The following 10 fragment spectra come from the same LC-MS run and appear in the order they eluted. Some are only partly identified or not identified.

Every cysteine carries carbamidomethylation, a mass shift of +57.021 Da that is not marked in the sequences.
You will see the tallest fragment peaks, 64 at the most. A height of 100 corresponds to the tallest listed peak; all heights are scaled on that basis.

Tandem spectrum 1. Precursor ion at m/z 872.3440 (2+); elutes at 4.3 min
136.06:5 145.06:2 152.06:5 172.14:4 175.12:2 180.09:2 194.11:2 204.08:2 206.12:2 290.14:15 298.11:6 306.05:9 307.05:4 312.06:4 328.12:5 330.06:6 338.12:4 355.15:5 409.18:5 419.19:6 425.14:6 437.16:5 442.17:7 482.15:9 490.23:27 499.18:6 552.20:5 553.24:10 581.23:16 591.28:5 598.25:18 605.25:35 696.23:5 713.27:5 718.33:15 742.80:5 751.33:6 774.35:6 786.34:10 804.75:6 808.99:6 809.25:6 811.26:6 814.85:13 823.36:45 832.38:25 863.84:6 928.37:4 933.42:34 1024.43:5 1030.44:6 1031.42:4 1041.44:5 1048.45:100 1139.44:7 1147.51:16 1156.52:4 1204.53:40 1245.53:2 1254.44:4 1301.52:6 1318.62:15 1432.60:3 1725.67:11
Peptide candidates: {"SGS[Phospho]NNGVDTNLDAEDR": 0.95}
Precursor error: -0.6 ppm
Share of listed intensity explained: 67%
Measured neutral mass: 1742.673 Da
Fragment annotation:
136.06 5 ?
145.06 2 b2+
152.06 5 ?
172.14 4 ?
175.12 2 y1+
180.09 2 ?
194.11 2 ?
204.08 2 ?
206.12 2 ?
290.14 15 y2+
298.11 6 ?
306.05 9 ?
307.05 4 ?
312.06 4 b3+
328.12 5 b4-H3PO4+
330.06 6 ?
338.12 4 ?
355.15 5 ?
409.18 5 ?
419.19 6 y3+
425.14 6 ?
437.16 5 ?
442.17 7 b5-H3PO4+
482.15 9 ?
490.23 27 y4+
499.18 6 b6-H3PO4+
552.20 5 ?
553.24 10 ?
581.23 16 ?
591.28 5 ?
598.25 18 b7-H3PO4+
605.25 35 y5+
696.23 5 b7+
713.27 5 ?
718.33 15 y6+
742.80 5 ?
751.33 6 y14-H3PO4++
774.35 6 ?
786.34 10 ?
804.75 6 ?
808.99 6 ?
809.25 6 ?
811.26 6 b8+
814.85 13 ?
823.36 45 precursor-H3PO4++
832.38 25 y7+
863.84 6 precursor-NH3++
928.37 4 b10-H3PO4+
933.42 34 y8+
1024.43 5 ?
1030.44 6 y9-H2O+
1031.42 4 y9-NH3+
1041.44 5 ?
1048.45 100 y9+
1139.44 7 b11+
1147.51 16 y10+
1156.52 4 ?
1204.53 40 y11+
1245.53 2 ?
1254.44 4 b12+
1301.52 6 ?
1318.62 15 ?
1432.60 3 ?
1725.67 11 ?

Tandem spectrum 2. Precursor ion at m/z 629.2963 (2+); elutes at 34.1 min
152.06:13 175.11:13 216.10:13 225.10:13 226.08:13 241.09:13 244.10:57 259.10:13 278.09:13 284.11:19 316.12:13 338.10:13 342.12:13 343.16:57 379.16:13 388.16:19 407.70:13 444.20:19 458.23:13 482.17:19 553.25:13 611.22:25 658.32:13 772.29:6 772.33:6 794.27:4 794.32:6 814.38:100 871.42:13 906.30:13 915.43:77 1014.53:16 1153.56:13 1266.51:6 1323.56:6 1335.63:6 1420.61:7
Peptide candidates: {"NEVTPY[Phospho]LVSR": 0.80, "NEVTPYLVS[Phospho]R": 0.10}
These differ only in where the modification sits.
Measured neutral mass: 1256.578 Da
Fragment annotation, assuming the first:
152.06 13 ?
175.11 13 ?
216.10 13 a2+
225.10 13 ?
226.08 13 b2-H2O+
241.09 13 ?
244.10 57 b2+
259.10 13 ?
278.09 13 ?
284.11 19 ?
316.12 13 ?
338.10 13 ?
342.12 13 ?
343.16 57 b3+
379.16 13 ?
388.16 19 ?
407.70 13 y6++
444.20 19 b4+
458.23 13 ?
482.17 19 ?
553.25 13 ?
611.22 25 ?
658.32 13 ?
772.29 6 ?
772.33 6 ?
794.27 4 ?
794.32 6 ?
814.38 100 y6+
871.42 13 ?
906.30 13 ?
915.43 77 y7+
1014.53 16 ?
1153.56 13 ?
1266.51 6 ?
1323.56 6 ?
1335.63 6 ?
1420.61 7 ?

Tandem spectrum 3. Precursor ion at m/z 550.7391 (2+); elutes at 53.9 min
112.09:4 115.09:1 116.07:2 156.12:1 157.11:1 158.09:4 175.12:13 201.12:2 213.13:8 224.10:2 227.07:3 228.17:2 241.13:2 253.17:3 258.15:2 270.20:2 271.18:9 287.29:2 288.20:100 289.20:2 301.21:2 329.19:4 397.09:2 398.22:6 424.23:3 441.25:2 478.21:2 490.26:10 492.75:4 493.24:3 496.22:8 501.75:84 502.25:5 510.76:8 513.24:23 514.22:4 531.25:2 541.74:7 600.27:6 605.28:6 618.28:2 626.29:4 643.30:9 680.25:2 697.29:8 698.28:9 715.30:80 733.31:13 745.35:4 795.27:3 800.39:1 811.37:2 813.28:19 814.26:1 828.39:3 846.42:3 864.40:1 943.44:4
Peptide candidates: {"RTAS[Phospho]DSDLR": 0.99}
Precursor error: -2.1 ppm
Share of listed intensity explained: 75%
Measured neutral mass: 1099.464 Da
Fragment annotation:
112.09 4 imm. R-NH3
115.09 1 ?
116.07 2 ?
156.12 1 ?
157.11 1 y1-H2O+
158.09 4 y1-NH3+
175.12 13 y1+
201.12 2 ?
213.13 8 ?
224.10 2 ?
227.07 3 ?
228.17 2 ?
241.13 2 b2-NH3+
253.17 3 ?
258.15 2 b2+
270.20 2 ?
271.18 9 y2-NH3+
287.29 2 ?
288.20 100 y2+
289.20 2 ?
301.21 2 ?
329.19 4 b3+
397.09 2 ?
398.22 6 b4-H3PO4+
424.23 3 ?
441.25 2 ?
478.21 2 ?
490.26 10 y4+
492.75 4 ?
493.24 3 ?
496.22 8 ?
501.75 84 precursor-H3PO4++
502.25 5 ?
510.76 8 ?
513.24 23 b5-H3PO4+
514.22 4 ?
531.25 2 ?
541.74 7 precursor-H2O++
600.27 6 b6-H3PO4+
605.28 6 y5+
618.28 2 ?
626.29 4 ?
643.30 9 ?
680.25 2 b6-H2O+
697.29 8 ?
698.28 9 ?
715.30 80 b7-H3PO4+
733.31 13 ?
745.35 4 y7-H3PO4+
795.27 3 b7-H2O+
800.39 1 ?
811.37 2 ?
813.28 19 b7+
814.26 1 ?
828.39 3 b8-H3PO4+
846.42 3 ?
864.40 1 ?
943.44 4 ?

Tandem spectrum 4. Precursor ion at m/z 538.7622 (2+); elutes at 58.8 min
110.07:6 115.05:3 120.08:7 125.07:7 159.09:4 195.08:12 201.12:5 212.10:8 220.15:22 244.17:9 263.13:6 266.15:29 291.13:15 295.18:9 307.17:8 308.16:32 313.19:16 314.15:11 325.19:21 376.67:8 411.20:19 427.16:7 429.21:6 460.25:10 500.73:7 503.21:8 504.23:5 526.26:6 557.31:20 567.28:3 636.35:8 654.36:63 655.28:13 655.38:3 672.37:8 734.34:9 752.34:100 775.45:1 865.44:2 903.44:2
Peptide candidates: {"NPLPPFS[Phospho]PK": 0.99}
Precursor error: -0.5 ppm
Share of listed intensity explained: 63%
Measured neutral mass: 1075.510 Da
Fragment annotation:
110.07 6 ?
115.05 3 ?
120.08 7 imm. F
125.07 7 ?
159.09 4 ?
195.08 12 b2-NH3+
201.12 5 ?
212.10 8 b2+
220.15 22 ?
244.17 9 y2+
263.13 6 ?
266.15 29 ?
291.13 15 ?
295.18 9 ?
307.17 8 b3-H2O+
308.16 32 b3-NH3+
313.19 16 y3-H3PO4+
314.15 11 ?
325.19 21 b3+
376.67 8 y6++
411.20 19 ?
427.16 7 ?
429.21 6 ?
460.25 10 y4-H3PO4+
500.73 7 ?
503.21 8 ?
504.23 5 ?
526.26 6 ?
557.31 20 y5-H3PO4+
567.28 3 ?
636.35 8 ?
654.36 63 y6-H3PO4+
655.28 13 y5+
655.38 3 ?
672.37 8 ?
734.34 9 y6-H2O+
752.34 100 y6+
775.45 1 ?
865.44 2 y7+
903.44 2 ?

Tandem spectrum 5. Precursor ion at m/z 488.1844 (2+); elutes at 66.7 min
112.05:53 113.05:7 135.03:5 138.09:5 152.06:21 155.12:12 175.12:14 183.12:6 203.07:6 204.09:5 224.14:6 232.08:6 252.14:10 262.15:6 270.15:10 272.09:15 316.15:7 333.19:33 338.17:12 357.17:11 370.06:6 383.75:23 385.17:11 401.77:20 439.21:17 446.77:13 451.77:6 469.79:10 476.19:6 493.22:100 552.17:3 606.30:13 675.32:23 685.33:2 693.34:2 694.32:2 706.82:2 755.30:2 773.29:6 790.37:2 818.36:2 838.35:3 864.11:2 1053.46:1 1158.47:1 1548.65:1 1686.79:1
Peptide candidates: {"SDS[Phospho]ICASR": 0.99}
Precursor error: +1.4 ppm
Share of listed intensity explained: 49%
Measured neutral mass: 974.354 Da
Fragment annotation:
112.05 53 ?
113.05 7 ?
135.03 5 ?
138.09 5 ?
152.06 21 ?
155.12 12 ?
175.12 14 y1+
183.12 6 ?
203.07 6 b2+
204.09 5 ?
224.14 6 ?
232.08 6 int CA
252.14 10 ?
262.15 6 y2+
270.15 10 ?
272.09 15 b3-H3PO4+
316.15 7 ?
333.19 33 y3+
338.17 12 y6-H3PO4++
357.17 11 ?
370.06 6 b3+
383.75 23 ?
385.17 11 b4-H3PO4+
401.77 20 ?
439.21 17 ?
446.77 13 ?
451.77 6 ?
469.79 10 ?
476.19 6 y4-NH3+
493.22 100 y4+
552.17 3 ?
606.30 13 y5+
675.32 23 y6-H3PO4+
685.33 2 ?
693.34 2 ?
694.32 2 ?
706.82 2 ?
755.30 2 y6-H2O+
773.29 6 y6+
790.37 2 ?
818.36 2 ?
838.35 3 ?
864.11 2 ?
1053.46 1 ?
1158.47 1 ?
1548.65 1 ?
1686.79 1 ?

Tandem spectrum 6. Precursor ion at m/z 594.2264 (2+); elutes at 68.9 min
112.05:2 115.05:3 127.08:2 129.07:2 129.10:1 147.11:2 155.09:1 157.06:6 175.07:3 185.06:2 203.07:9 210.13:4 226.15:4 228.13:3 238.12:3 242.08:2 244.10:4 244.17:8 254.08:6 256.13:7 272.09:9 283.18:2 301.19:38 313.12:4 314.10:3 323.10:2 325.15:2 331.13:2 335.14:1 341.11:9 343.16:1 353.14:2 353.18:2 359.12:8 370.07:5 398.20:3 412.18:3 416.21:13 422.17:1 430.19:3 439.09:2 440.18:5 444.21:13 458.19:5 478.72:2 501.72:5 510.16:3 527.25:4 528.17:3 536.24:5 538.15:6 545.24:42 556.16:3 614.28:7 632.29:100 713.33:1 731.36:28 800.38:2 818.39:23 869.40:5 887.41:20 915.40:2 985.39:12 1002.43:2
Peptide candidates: {"SDS[Phospho]SVSEDGPK": 0.99}
Precursor error: -0.7 ppm
Share of listed intensity explained: 78%
Measured neutral mass: 1186.438 Da
Fragment annotation:
112.05 2 ?
115.05 3 ?
127.08 2 ?
129.07 2 ?
129.10 1 y1-H2O+
147.11 2 y1+
155.09 1 ?
157.06 6 ?
175.07 3 a2+
185.06 2 b2-H2O+
203.07 9 b2+
210.13 4 ?
226.15 4 y2-H2O+
228.13 3 ?
238.12 3 ?
242.08 2 ?
244.10 4 ?
244.17 8 y2+
254.08 6 ?
256.13 7 ?
272.09 9 b3-H3PO4+
283.18 2 y3-H2O+
301.19 38 y3+
313.12 4 ?
314.10 3 ?
323.10 2 ?
325.15 2 ?
331.13 2 ?
335.14 1 ?
341.11 9 ?
343.16 1 ?
353.14 2 ?
353.18 2 ?
359.12 8 b4-H3PO4+
370.07 5 b3+
398.20 3 y4-H2O+
412.18 3 ?
416.21 13 y4+
422.17 1 ?
430.19 3 ?
439.09 2 b4-H2O+
440.18 5 ?
444.21 13 y9-H3PO4++
458.19 5 b5-H3PO4+
478.72 2 ?
501.72 5 y10-H3PO4++
510.16 3 ?
527.25 4 y5-H2O+
528.17 3 a5+
536.24 5 ?
538.15 6 b5-H2O+
545.24 42 precursor-H3PO4++
556.16 3 b5+
614.28 7 y6-H2O+
632.29 100 y6+
713.33 1 ?
731.36 28 y7+
800.38 2 y8-H2O+
818.39 23 y8+
869.40 5 ?
887.41 20 y9-H3PO4+
915.40 2 ?
985.39 12 y9+
1002.43 2 ?

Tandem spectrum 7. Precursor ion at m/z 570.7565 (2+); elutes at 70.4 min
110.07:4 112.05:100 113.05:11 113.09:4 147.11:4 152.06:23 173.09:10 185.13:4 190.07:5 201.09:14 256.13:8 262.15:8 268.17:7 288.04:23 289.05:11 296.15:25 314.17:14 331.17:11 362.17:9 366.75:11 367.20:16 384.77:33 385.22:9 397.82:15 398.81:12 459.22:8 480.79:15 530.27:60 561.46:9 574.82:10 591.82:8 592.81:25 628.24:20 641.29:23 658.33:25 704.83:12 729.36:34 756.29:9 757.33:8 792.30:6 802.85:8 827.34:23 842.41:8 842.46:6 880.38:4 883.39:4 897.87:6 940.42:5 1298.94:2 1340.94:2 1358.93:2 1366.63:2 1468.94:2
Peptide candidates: {"EALAQAQS[Phospho]SR": 0.95, "EALAQAQSS[Phospho]R": 0.05}
These differ only in where the modification sits.
Precursor error: +1.1 ppm
Share of listed intensity explained: 39%
Measured neutral mass: 1139.498 Da
Fragment annotation, assuming the first:
110.07 4 ?
112.05 100 ?
113.05 11 ?
113.09 4 ?
147.11 4 ?
152.06 23 ?
173.09 10 a2+
185.13 4 ?
190.07 5 ?
201.09 14 b2+
256.13 8 ?
262.15 8 y2+
268.17 7 ?
288.04 23 ?
289.05 11 ?
296.15 25 b3-H2O+
314.17 14 b3+
331.17 11 y3-H3PO4+
362.17 9 ?
366.75 11 ?
367.20 16 b4-H2O+
384.77 33 ?
385.22 9 ?
397.82 15 ?
398.81 12 ?
459.22 8 y4-H3PO4+
480.79 15 ?
530.27 60 y5-H3PO4+
561.46 9 ?
574.82 10 ?
591.82 8 ?
592.81 25 ?
628.24 20 y5+
641.29 23 ?
658.33 25 y6-H3PO4+
704.83 12 ?
729.36 34 y7-H3PO4+
756.29 9 y6+
757.33 8 ?
792.30 6 ?
802.85 8 ?
827.34 23 y7+
842.41 8 ?
842.46 6 y8-H3PO4+
880.38 4 ?
883.39 4 ?
897.87 6 ?
940.42 5 y8+
1298.94 2 ?
1340.94 2 ?
1358.93 2 ?
1366.63 2 ?
1468.94 2 ?

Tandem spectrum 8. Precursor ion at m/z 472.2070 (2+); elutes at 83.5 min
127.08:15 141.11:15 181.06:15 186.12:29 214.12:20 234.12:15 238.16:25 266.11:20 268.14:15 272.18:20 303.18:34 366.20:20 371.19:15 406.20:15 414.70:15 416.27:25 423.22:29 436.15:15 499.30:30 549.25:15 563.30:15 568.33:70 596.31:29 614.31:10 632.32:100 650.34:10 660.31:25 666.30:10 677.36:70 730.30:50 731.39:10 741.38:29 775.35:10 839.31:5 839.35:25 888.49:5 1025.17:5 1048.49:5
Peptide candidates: {"NVS[Phospho]M[Oxidation]IQR": 0.99}
Precursor error: +0.0 ppm
Share of listed intensity explained: 42%
Measured neutral mass: 942.399 Da
Fragment annotation:
127.08 15 ?
141.11 15 ?
181.06 15 ?
186.12 29 a2+
214.12 20 b2+
234.12 15 ?
238.16 25 ?
266.11 20 ?
268.14 15 ?
272.18 20 ?
303.18 34 y2+
366.20 20 y6-H3PO4++
371.19 15 ?
406.20 15 ?
414.70 15 ?
416.27 25 y3+
423.22 29 precursor-H3PO4++
436.15 15 ?
499.30 30 y4-CH4SO+
549.25 15 ?
563.30 15 y4+
568.33 70 ?
596.31 29 ?
614.31 10 ?
632.32 100 y5-H3PO4+
650.34 10 ?
660.31 25 ?
666.30 10 y5-CH4SO+
677.36 70 ?
730.30 50 y5+
731.39 10 y6-H3PO4+
741.38 29 ?
775.35 10 ?
839.31 5 ?
839.35 25 ?
888.49 5 ?
1025.17 5 ?
1048.49 5 ?

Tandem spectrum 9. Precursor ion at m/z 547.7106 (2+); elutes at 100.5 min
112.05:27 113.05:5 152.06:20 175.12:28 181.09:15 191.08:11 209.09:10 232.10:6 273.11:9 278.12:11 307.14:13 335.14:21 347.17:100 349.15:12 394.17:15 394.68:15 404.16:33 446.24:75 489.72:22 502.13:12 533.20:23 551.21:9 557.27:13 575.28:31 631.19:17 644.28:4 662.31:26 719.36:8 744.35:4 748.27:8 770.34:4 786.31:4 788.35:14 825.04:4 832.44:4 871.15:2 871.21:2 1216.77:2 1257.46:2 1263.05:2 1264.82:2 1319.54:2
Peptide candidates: {"[Gln->pyro-Glu]-QPS[Phospho]GSEVGDR": 0.99}
Precursor error: -1.0 ppm
Share of listed intensity explained: 60%
Measured neutral mass: 1093.407 Da
Fragment annotation:
112.05 27 ?
113.05 5 ?
152.06 20 ?
175.12 28 y1+
181.09 15 a2+
191.08 11 ?
209.09 10 b2+
232.10 6 ?
273.11 9 y2-NH3+
278.12 11 b3-H3PO4+
307.14 13 ?
335.14 21 ?
347.17 100 y3+
349.15 12 ?
394.17 15 ?
394.68 15 y8-H3PO4++
404.16 33 ?
446.24 75 y4+
489.72 22 ?
502.13 12 b5-H2O+
533.20 23 ?
551.21 9 b6-H3PO4+
557.27 13 y5-H2O+
575.28 31 y5+
631.19 17 b6-H2O+
644.28 4 ?
662.31 26 y6+
719.36 8 ?
744.35 4 ?
748.27 8 ?
770.34 4 ?
786.31 4 ?
788.35 14 y8-H3PO4+
825.04 4 ?
832.44 4 ?
871.15 2 ?
871.21 2 ?
1216.77 2 ?
1257.46 2 ?
1263.05 2 ?
1264.82 2 ?
1319.54 2 ?

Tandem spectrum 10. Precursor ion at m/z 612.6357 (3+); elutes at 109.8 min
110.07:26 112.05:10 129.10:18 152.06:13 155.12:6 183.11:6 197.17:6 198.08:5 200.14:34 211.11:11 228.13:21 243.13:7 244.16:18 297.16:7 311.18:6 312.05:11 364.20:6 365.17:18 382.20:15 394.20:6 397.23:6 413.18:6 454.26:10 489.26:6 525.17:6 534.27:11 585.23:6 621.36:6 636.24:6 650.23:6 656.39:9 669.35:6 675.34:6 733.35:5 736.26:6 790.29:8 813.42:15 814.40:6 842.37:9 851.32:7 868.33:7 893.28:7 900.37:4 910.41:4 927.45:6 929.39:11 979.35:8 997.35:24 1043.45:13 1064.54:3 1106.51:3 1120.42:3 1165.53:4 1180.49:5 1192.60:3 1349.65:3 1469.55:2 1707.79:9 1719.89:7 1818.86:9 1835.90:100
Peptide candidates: {"KLEIATHNSGSLSSS[Phospho]PK": 0.65, "KLEIATHNSGSLS[Phospho]SSPK": 0.15, "KLEIATHNSGSLSS[Phospho]SPK": 0.10}
These differ only in where the modification sits.
Measured neutral mass: 1834.885 Da
Fragment annotation, assuming the first:
110.07 26 imm. H
112.05 10 ?
129.10 18 ?
152.06 13 ?
155.12 6 ?
183.11 6 ?
197.17 6 ?
198.08 5 ?
200.14 34 ?
211.11 11 ?
228.13 21 ?
243.13 7 ?
244.16 18 y2+
297.16 7 ?
311.18 6 ?
312.05 11 ?
364.20 6 ?
365.17 18 ?
382.20 15 ?
394.20 6 ?
397.23 6 b7++
413.18 6 y8-NH3++
454.26 10 b8++
489.26 6 b9-NH3++
525.17 6 ?
534.27 11 ?
585.23 6 y5+
621.36 6 ?
636.24 6 ?
650.23 6 ?
656.39 9 b6+
669.35 6 ?
675.34 6 ?
733.35 5 y14++
736.26 6 ?
790.29 8 ?
813.42 15 ?
814.40 6 ?
842.37 9 y8+
851.32 7 ?
868.33 7 ?
893.28 7 ?
900.37 4 ?
910.41 4 ?
927.45 6 ?
929.39 11 y9+
979.35 8 ?
997.35 24 ?
1043.45 13 y10+
1064.54 3 ?
1106.51 3 ?
1120.42 3 ?
1165.53 4 ?
1180.49 5 y11+
1192.60 3 ?
1349.65 3 ?
1469.55 2 ?
1707.79 9 y16+
1719.89 7 ?
1818.86 9 ?
1835.90 100 precursor+

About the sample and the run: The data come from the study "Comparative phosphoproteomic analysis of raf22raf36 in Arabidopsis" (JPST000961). Organism(s): Arabidopsis thaliana. The study examines how the Raf-like kinases Raf36 and Raf22, which act downstream of SnRK2 kinases, shape abscisic acid (ABA) signalling in Arabidopsis. Phosphoproteomes of wild-type and raf22raf36-1 double mutant plants were compared to find proteins phosphorylated downstream of these kinases. Phosphopeptide-enriched protein digests from Arabidopsis plants analysed by LC-MS/MS on a TripleTOF 5600. The proteins were cleaved with trypsin. Spectra from TripleTOF 5600.